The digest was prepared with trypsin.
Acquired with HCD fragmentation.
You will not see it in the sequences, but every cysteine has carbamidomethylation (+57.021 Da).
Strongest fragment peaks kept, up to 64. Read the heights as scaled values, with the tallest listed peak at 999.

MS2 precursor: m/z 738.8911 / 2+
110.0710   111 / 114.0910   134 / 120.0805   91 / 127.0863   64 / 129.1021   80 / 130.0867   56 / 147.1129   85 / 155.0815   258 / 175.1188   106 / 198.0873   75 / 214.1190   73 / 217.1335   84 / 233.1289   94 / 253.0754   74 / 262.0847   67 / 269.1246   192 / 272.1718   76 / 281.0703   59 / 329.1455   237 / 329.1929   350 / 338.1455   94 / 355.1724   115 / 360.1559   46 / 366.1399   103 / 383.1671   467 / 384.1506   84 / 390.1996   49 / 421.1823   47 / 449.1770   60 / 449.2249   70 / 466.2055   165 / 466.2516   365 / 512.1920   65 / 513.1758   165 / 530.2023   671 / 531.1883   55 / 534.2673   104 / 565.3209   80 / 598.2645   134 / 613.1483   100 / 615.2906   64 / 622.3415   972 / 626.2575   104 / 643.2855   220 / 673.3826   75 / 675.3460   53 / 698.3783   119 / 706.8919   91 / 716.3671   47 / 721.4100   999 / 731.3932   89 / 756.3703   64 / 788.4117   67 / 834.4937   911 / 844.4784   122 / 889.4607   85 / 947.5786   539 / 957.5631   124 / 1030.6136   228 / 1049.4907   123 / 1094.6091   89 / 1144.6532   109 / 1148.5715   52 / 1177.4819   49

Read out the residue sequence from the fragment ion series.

At charge 2+, a precursor m/z of 738.8911 gives a neutral mass of 1475.768 Da.

y ions read from the C-terminal end; the starting point is water plus a proton (19.018):
y1 175.1188: +156.1010 = R
y2 272.1718: +97.0530 = P
y3 329.1929: +57.0211 = G
y4 466.2516: +137.0587 = H
y5 565.3209: +99.0693 = V
y6 622.3415: +57.0206 = G
y7 721.4100: +99.0685 = V
y8 834.4937: +113.0837 = L/I
y9 947.5786: +113.0849 = L/I
Taking the last y ion from MH+ leaves 529.20 = a gap, left open

b ions: N-terminus first, starting mass one proton (1.007):
b? 530.2023: +529.1950 = a gap, left open
b? 643.2855: +113.0832 = L/I
b? 756.3703: +113.0848 = L/I

Sequence with mass gaps: <529.1950>LLVGVHGPR. Each L may be isoleucine.

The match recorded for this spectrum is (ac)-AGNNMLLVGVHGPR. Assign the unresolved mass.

529.1950 = (ac)-AGNNM (calculated 529.195)
Whole peptide: calculated 1475.767 Da, measured 1475.768.

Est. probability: 99%
Ion assignments: [(110.0710, "immonium H"), (127.0863, "int. GP-CO"), (155.0815, "int. GP"), (175.1188, "y1"), (272.1718, "y2"), (329.1929, "y3"), (449.2249, "y4-NH3"), (466.2516, "y4"), (512.1920, "b5-H2O"), (513.1758, "b5-NH3"), (530.2023, "b5"), (565.3209, "y5"), (615.2906, "a6"), (622.3415, "y6"), (626.2575, "b6-NH3"), (643.2855, "b6"), (721.4100, "y7"), (756.3703, "b7"), (834.4937, "y8"), (947.5786, "y9")]